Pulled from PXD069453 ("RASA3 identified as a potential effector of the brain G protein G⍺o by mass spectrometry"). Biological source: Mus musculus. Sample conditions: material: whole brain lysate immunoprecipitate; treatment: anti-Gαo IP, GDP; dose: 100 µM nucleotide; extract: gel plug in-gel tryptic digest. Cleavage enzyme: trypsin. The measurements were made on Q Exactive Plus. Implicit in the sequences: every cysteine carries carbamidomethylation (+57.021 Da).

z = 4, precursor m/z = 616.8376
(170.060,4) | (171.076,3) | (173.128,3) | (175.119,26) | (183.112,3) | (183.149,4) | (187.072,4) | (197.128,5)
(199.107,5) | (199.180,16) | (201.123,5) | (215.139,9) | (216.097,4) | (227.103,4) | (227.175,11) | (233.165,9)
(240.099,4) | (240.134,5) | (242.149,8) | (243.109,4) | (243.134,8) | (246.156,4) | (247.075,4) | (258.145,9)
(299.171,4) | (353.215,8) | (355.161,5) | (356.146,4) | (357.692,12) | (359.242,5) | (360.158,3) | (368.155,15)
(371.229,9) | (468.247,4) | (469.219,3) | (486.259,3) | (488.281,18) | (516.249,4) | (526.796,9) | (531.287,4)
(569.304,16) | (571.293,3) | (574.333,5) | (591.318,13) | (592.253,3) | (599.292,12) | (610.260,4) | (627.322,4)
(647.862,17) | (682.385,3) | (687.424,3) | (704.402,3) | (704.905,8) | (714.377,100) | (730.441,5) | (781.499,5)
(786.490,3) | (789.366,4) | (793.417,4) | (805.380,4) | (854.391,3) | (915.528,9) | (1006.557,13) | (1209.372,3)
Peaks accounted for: [(175.119, "y1+"), (246.156, "y2+"), (359.242, "y3+"), (488.281, "y4+"), (714.377, "y6+"), (357.692, "y6++"), (574.333, "b5+"), (687.424, "b6+"), (786.490, "b7+"), (915.528, "b8+"), (526.796, "b9++"), (591.318, "b10++"), (647.862, "b11++"), (704.402, "b12++"), (199.107, "int(TP)"), (199.180, "int(LL-CO)"), (215.139, "int(EL-CO)"), (216.097, "int(NT)"), (227.103, "int(PE)"), (227.175, "int(LL)"), (242.149, "int(IQ)"), (243.109, "int(QN)"), (243.134, "int(EL)"), (299.171, "int(GIQ)"), (356.146, "int(PEE)")]
Rank 1: KGIQFLVEHELLQNTPEEIAR
How sure: 99%
Not ruled out: none in contention
Modifications: none; Chemical formula: C110H178N30O34; Monoisotopic mass: 2463.3122 Da; Error: +3.7 ppm; Bonds covered: 13 of 20; Protein: Cytohesin-2 (Cyth2, P63034); Protein positions: 78-98; Observed mass: 2463.321 Da; Residues the ladder does not order: K1-F5, Q13-T15, P16-E17